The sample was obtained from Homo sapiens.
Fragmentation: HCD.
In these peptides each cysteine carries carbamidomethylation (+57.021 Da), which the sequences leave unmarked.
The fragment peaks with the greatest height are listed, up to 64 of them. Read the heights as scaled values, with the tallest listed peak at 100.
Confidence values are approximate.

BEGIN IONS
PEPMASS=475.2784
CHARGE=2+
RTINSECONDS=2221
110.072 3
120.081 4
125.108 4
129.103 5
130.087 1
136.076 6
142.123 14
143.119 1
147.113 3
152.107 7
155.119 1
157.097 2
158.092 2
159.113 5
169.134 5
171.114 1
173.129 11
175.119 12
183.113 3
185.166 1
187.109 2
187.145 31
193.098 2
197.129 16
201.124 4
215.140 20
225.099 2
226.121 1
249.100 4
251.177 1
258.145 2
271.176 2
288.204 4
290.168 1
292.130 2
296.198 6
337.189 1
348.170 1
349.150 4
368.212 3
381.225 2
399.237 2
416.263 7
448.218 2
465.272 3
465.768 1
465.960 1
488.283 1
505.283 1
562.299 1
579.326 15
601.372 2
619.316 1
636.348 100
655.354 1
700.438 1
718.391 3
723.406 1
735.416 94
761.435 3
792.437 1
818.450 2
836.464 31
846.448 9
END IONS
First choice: LTVGYQIR
Confidence: 99%
Formula: C43H72N12O12
Intensity explained: 81%
Bond coverage: 7 of 7
From protein: Putative ATP-dependent RNA helicase DHX57 (DHX57, Q6P158)
Species: Homo sapiens
Precursor neutral mass: 948.542 Da
Residues the ladder does not order: none
Matched peaks: int. VG-CO = 129.10, Imm-Y = 136.08, int. VG = 157.10, y1-NH3 = 158.09, int. TV-CO = 173.13, y1 = 175.12, int. TV-H2O = 183.11, a2 = 187.15, b2-H2O = 197.13, int. TV = 201.12, b2 = 215.14, int. TVG = 258.15, y2-NH3 = 271.18, y2 = 288.20, y4 2+ = 290.17, int. YQ = 292.13, b3-H2O = 296.20, int. GYQ = 349.15, y6 2+ = 368.21, y3-NH3 = 399.24, y3 = 416.26, int. VGYQ = 448.22, y4-NH3 = 562.30, y4 = 579.33, y5-NH3 = 619.32, y5 = 636.35, y6-NH3 = 718.39, y6 = 735.42, y7-H2O = 818.45, y7 = 836.46